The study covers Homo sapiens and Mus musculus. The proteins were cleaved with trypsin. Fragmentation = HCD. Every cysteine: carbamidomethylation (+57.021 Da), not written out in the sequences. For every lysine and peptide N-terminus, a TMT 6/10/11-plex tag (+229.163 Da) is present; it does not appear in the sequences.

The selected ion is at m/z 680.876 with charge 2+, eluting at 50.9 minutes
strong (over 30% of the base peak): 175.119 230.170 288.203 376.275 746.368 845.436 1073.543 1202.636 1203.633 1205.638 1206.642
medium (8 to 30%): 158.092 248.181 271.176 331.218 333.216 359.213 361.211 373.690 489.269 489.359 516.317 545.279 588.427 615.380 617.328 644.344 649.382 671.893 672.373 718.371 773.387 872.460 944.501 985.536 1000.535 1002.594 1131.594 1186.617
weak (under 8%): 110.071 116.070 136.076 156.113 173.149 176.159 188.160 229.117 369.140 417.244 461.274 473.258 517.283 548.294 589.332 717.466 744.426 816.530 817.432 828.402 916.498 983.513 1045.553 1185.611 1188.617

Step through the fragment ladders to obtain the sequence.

Charge 2+ and m/z 680.876 put the neutral mass of the precursor at 1359.737 Da.

The y series is read from the C-terminus and starts from water plus a proton (19.018):
y1 175.119: +156.101 = R
y2 288.203: +113.084 = L/I
y3 417.244: +129.041 = E
y4 516.317: +99.073 = V
y5 615.380: +99.063 = V
y6 744.426: +129.046 = E
y8 1000.535: +256.109 = a mass that would fit Q + Q
From: last y ion; to: whole peptide (MH+); difference: 360.21 = M with the terminal +229.16

b-ion ladder, read starting at the N-terminus, from a single proton (1.007):
b1 361.211: +360.204 = M with the terminal +229.16
b2 489.269: +128.058 = Q
b3 617.328: +128.059 = Q
b4 746.368: +129.040 = E
b5 845.436: +99.068 = V
b6 944.501: +99.065 = V
b7 1073.543: +129.042 = E
b8 1186.617: +113.074 = L/I
The gap from the last b ion to the whole peptide (MH+, less water) is 156.12, which corresponds to R

The matched peptide reads MQQEVVELR and has a calculated mass of 1359.738 Da. The ladders do not distinguish L from I.

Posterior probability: 0.99
Interpreted peaks: y1 +R = 175.119, y2 +L = 288.203, y3 +E = 417.244, y4 +V = 516.317, y5 +V = 615.380, y6 +E = 744.426, y8 +QQ = 1000.535, b1 +M = 361.211, b2 +Q = 489.269, b3 +Q = 617.328, b4 +E = 746.368, b5 +V = 845.436, b6 +V = 944.501, b7 +E = 1073.543, b8 +L = 1186.617, y1-NH3 = 158.092, y2-NH3 = 271.176, y8-NH3 = 983.513, b5-NH3 = 828.402, a1 = 333.216, a2 = 461.274, a3 = 589.332, a4 = 718.371, a7 = 1045.553, prec-NH3++ = 672.373, internal-EV = 229.117, intact tag = 230.170